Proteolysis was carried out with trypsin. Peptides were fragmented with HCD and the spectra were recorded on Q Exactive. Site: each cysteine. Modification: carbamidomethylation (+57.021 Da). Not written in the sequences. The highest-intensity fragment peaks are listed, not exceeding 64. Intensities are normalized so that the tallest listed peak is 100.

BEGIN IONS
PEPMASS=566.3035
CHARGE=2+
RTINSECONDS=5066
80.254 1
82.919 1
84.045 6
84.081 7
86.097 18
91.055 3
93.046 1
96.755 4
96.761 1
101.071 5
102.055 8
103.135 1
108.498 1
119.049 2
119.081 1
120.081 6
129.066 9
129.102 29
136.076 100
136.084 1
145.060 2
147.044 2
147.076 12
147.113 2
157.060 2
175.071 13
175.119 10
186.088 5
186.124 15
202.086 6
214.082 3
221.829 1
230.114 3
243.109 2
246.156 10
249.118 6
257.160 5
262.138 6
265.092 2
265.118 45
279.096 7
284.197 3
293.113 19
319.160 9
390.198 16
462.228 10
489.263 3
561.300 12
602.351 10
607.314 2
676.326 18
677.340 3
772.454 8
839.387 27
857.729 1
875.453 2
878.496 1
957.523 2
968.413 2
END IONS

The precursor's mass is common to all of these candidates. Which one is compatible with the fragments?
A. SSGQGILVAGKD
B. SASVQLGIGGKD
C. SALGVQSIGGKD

(A)
Matched b and y ions stand at 8 for A, 3 for B and 3 for C.

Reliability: firm, 99%
Annotated peaks:
ion	m/z
Imm-L/I	86.097
y4	390.198
b2	175.071
a2	147.076
y6	602.351
y3	319.160
y8	772.454
Imm-K-NH3	84.081
Imm-Q-NH3	84.045
y2	262.138
Imm-Q	101.071
b3-H2O	214.082
y5	489.263
b2-H2O	157.060
y10	957.523
Likely also present: YEYDVSEAR (2+, m/z 566.25): y1 175.119, y2 246.156, b2 293.113, y4 462.228, y5 561.300, y6 676.326, y7 839.387